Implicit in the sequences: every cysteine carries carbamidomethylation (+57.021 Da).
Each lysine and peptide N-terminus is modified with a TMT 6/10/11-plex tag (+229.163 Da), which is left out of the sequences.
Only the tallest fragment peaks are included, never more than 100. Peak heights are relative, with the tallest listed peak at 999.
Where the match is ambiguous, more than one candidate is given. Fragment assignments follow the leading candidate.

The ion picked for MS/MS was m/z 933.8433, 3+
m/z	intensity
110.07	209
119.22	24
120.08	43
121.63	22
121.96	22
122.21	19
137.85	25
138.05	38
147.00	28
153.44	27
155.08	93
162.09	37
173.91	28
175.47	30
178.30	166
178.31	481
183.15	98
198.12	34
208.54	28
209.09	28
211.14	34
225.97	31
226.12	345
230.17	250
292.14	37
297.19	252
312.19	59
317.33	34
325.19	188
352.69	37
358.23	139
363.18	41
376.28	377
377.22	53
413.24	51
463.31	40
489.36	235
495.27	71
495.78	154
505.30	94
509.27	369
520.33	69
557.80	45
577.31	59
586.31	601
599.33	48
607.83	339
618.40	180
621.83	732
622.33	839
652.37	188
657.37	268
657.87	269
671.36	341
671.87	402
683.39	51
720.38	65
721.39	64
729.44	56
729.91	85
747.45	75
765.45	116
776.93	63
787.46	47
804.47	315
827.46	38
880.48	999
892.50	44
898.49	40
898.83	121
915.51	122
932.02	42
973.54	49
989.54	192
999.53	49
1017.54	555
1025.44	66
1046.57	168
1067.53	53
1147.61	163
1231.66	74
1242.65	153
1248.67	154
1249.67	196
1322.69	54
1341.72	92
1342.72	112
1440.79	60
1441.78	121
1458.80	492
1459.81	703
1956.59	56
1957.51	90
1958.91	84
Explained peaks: 376.28: y1; 489.36: y2; 618.40: y3; 747.45: y4; 804.47: y5; 1046.57: y7; 1147.61: y8; 1248.67: y9; 1458.80: y11; 729.91: y11++; 358.23: b1; 505.30: b2; 652.37: b3; 765.45: b4; 880.48: b5; 1017.54: b6; 509.27: b6++; 557.80: b7++; 586.31: b8++; 1242.65: b9; 621.83: b9++; 1341.72: b10; 671.36: b10++; 729.44: y4-H2O; 915.51: y6-NH3; 1440.79: y11-H2O; 1441.78: y11-NH3; 721.39: y11-NH3++; 999.53: b6-H2O; 577.31: b8-H2O++; 989.54: a6; 155.08: PG internal; 183.15: PI-CO internal; 211.14: PI internal; 226.12: PGA internal; 292.14: HPG internal; 312.19: PIT internal; 325.19: PGAV internal; 363.18: HPGA internal; 413.24: PITT internal; 110.07: imm. H; 120.08: imm. F; 230.17: whole tag; 622.33: b9++ isotope; 671.87: b10++ isotope; 1249.67: y9 isotope; 1342.72: b10 isotope; 1459.81: y11 isotope
Sequence: QFFIDHPGAVPITTNQGEELK - very high, 99%
Modifications: only the fixed ones
Chemical formula: C122[13C]8H201N29[15N]2O37
Theoretical neutral mass: 2798.5009 Da
Precursor error: +2.6 ppm
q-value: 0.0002
Neutral mass: 2798.508 Da
Stretches of unproven order: P11-I12, N15-Q16

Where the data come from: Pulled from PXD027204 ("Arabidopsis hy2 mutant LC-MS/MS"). Species: Arabidopsis thaliana. The sample: strain: Col-4; material: seedlings; genotype: wild type; medium: half-strength Murashige and Skoog, 1% sucrose, agar; fraction: 5. Digested with trypsin. Instrument: Orbitrap Fusion Lumos, HCD.